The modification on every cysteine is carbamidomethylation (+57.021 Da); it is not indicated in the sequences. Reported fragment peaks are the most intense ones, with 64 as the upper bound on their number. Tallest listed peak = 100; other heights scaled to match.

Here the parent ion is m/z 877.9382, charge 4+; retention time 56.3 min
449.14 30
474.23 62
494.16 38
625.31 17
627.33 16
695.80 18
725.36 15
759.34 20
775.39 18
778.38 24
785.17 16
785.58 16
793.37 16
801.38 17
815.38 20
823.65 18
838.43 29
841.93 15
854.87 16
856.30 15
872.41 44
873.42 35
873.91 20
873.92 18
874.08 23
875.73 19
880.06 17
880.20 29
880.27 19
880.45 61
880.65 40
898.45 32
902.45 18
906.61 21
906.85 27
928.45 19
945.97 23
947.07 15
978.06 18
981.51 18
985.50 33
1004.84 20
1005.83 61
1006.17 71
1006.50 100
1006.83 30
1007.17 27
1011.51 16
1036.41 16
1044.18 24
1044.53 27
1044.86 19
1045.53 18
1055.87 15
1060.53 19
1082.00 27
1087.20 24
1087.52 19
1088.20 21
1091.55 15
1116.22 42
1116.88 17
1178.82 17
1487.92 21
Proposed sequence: YSENPDSLTHVFGTASGAGTAVLTFLGGFHPETK
Chance of being right: 0.99
Mods: none
Formula: C158H234N40O51
Theoretical neutral mass: 3507.6947 Da
Neutral mass: 3507.724 Da
Specificity: one end was not made by the enzyme
Residues whose order the peaks leave open: S2-N4, P5-S7, L8-F12, G13-A15, G17-V22, L23-F25, G28-H30, P31-K34
Matched peaks: 1006.17 = y30+++; 474.23 = y4; 872.41 = y8; 1116.22 = y33+++; 494.16 = b4; 985.50 = y9; 1082.00 = b22++; 945.97 = y19++; 815.38 = y7; 1060.53 = y22++; 695.80 = b12++; 902.45 = y18++; 793.37 = b7

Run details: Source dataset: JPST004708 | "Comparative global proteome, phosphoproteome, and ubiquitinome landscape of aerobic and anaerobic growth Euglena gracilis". The sample material stems from Euglena gracilis. Conditions of this sample: strain: NIES-48; material: cells; treatment: anaerobic (sealed, dark, no shaking, 2 days); medium: nitrogen-free modified Cramer-Myers medium pH 3.5; extract: K-epsilon-GG ubiquitin remnant peptide enrichment; method: timsTOF HT, 60 min gradient, DDA. Enzyme used for proteolysis: trypsin. Fragment m/z values are accurate only to about 0.5.